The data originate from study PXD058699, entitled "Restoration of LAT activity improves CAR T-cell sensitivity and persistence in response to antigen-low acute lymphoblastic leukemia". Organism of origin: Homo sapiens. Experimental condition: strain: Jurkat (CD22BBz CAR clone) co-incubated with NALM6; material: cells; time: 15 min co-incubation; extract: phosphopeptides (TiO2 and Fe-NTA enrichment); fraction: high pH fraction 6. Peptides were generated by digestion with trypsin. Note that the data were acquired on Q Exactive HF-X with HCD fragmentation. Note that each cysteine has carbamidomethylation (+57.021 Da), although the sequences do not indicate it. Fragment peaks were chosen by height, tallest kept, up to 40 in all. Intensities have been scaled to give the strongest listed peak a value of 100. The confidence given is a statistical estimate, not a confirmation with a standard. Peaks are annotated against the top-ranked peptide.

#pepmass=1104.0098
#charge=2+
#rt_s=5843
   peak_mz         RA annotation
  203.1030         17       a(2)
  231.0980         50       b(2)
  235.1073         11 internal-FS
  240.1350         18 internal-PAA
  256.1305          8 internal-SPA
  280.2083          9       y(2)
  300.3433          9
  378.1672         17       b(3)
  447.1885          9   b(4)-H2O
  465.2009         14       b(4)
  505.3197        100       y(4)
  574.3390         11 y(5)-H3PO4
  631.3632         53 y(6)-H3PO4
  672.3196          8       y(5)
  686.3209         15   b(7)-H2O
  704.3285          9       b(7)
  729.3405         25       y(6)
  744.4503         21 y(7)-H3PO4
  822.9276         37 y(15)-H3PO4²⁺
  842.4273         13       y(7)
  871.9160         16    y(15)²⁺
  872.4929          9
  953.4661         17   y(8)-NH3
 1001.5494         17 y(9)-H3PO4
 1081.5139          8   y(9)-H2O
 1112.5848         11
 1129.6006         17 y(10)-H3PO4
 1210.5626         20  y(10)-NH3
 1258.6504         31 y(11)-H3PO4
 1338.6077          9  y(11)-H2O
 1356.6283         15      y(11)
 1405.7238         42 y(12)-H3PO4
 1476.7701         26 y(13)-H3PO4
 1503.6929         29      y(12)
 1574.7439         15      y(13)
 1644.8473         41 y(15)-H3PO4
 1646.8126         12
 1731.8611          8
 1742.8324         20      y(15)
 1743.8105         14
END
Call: TEFSPAAFEQEQLGS[+79.9663]PQVR[+6.0201] - almost certain, 99%
Modified residues: phosphorylation on S15 and a heavy SILAC label on R19
Molecular formula: C87[13C]6H142N25O35P
Bonds covered: 11 of 18
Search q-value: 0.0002
Source protein: Mastermind-like protein 1 (MAML1, Q92585)
Neutral mass: 2206.005 Da
Residues whose order the peaks leave open: T1-E2, P5-A6, E9-Q12, P16-Q17, V18-R19